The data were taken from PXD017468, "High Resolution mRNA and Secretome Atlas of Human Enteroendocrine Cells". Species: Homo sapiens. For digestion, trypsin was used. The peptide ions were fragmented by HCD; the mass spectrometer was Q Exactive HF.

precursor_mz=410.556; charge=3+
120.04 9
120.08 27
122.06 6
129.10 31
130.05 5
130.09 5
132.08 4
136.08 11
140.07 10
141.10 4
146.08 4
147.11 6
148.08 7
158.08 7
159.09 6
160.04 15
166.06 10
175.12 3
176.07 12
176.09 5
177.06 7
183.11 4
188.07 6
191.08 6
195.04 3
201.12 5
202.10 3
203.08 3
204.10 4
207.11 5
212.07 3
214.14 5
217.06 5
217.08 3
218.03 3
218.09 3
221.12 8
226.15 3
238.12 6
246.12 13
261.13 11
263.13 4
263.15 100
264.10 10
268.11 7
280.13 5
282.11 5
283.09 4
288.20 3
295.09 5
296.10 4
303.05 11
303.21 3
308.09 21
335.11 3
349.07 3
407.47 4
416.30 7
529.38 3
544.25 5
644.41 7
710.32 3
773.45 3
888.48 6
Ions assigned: 129.10 [y1-H2O] | 130.09 [y1-NH3] | 147.11 [y1] | 212.07 [b2-NH3] | 303.21 [y2] | 416.30 [y3] | 529.38 [y4] | 644.41 [y5] | 773.45 [y6] | 888.48 [y7]
ID: NNLDEDLIRK, 90%
Calculated mass: 1228.6412 Da
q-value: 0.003
Taxon: Homo sapiens
Observed mass: 1228.646 Da
Termini: one end was not made by the enzyme
Order taken from the database: N1-L3